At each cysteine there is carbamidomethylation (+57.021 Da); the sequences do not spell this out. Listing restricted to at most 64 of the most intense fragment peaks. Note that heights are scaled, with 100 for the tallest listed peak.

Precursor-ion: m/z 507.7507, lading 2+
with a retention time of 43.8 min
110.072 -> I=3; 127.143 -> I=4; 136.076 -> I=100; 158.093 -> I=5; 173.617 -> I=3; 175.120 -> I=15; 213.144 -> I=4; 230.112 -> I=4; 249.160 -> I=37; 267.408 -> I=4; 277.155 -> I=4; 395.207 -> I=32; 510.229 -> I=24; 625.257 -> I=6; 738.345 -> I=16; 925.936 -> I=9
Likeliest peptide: YLLDN(+0.98)GYR
Reliability: 99%
Calculated mass: 1013.4818 Da
Bonds covered: 5 of 7
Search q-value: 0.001
Protein: Lipoprotein (HMPREF9195_00177, A0AA87TG25)
Labelled peaks: {"Imm-Y": 136.076, "y1-NH3": 158.093, "y1": 175.120, "a2": 249.160, "b2": 277.155, "y3": 395.207, "y4": 510.229, "y5": 625.257, "y6": 738.345}

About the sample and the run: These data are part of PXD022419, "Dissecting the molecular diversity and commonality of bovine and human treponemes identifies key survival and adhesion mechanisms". The peptides come from proteins digested with trypsin. Note that the instrument was Q Exactive.